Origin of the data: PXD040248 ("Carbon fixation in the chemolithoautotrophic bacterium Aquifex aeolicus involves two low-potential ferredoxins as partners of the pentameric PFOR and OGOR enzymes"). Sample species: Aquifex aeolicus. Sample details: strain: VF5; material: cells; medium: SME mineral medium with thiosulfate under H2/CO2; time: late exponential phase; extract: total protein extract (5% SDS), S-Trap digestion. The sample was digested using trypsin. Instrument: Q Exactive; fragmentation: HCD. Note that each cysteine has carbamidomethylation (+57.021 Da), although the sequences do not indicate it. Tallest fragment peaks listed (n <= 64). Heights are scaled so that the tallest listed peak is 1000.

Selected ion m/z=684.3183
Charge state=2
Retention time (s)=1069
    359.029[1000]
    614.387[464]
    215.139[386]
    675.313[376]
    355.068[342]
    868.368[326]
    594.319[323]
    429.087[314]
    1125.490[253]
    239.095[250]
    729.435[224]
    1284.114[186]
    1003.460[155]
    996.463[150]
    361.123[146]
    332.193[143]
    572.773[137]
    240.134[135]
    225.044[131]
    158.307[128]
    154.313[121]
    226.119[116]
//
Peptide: EIEKEDYEANK (90%)
Modified residues: none | Chemical formula: C58H90N14O24 | Monoisotopic mass: 1366.6252 Da | Bonds covered: 4 of 10 | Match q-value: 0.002 | Protein match: Methylthioribose-1-phosphate isomerase (mtnA, O67879) | Position in protein: 240-250 | Organism: Aquifex aeolicus
Ions assigned: {"a2": 215.139, "prec-H2O++": 675.313, "y7": 868.368, "y9": 1125.490, "y8": 996.463, "y3": 332.193}